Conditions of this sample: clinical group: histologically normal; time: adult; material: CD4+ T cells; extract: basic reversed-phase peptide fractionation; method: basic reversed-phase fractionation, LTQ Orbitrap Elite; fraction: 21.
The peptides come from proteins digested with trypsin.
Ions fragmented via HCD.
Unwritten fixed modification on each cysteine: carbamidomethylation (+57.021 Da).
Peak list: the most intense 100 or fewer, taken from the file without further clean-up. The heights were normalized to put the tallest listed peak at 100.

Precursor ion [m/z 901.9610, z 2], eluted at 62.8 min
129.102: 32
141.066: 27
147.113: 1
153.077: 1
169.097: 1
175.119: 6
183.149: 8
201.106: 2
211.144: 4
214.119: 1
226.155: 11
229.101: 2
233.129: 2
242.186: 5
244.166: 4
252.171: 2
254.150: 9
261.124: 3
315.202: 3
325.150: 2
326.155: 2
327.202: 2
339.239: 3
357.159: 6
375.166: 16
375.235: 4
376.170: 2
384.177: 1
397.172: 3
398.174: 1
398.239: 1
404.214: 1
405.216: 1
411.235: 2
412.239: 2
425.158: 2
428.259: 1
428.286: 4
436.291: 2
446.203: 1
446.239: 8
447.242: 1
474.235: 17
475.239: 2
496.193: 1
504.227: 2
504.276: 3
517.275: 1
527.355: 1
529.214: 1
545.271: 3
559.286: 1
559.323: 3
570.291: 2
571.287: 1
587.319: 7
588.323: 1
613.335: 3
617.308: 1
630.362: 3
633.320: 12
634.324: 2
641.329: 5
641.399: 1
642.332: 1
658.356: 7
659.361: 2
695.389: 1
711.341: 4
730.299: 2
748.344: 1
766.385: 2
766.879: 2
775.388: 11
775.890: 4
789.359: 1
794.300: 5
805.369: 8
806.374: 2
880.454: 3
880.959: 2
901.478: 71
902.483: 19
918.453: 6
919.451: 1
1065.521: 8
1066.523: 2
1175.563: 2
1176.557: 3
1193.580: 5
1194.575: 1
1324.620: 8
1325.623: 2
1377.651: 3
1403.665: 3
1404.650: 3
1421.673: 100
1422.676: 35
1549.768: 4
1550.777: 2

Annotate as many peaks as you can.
{"175.12": "y1", "375.24": "y3", "504.28": "y4", "633.32": "y5", "748.34": "y6", "805.37": "y7", "918.45": "y8", "1065.52": "y9", "1193.58": "y10", "1324.62": "y11", "1421.67": "y12", "711.34": "y12^2+", "1549.77": "y13", "775.39": "y13^2+", "141.07": "b1", "254.15": "b2", "1175.56": "y10-18", "1176.56": "y10-17", "1403.67": "y12-18", "1404.65": "y12-17", "766.39": "y13-18^2+", "226.16": "a2", "201.11": "int. PM-28", "229.10": "int. PM", "242.19": "int. IK", "339.24": "int. IKP", "357.16": "int. PMQ", "446.24": "int. QFLG", "504.23": "int. PMQF", "617.31": "int. PMQFL", "447.24": "int. QFLG iso1", "634.32": "y5 iso1", "775.89": "y13^2+ iso1", "806.37": "y7 iso1", "919.45": "y8 iso1", "1066.52": "y9 iso1", "1194.58": "y10 iso1", "1325.62": "y11 iso1", "1422.68": "y12 iso1", "1550.78": "y13 iso1"}

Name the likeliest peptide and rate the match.
(+43.01)-PIKPMQFLGDEETVR [99%]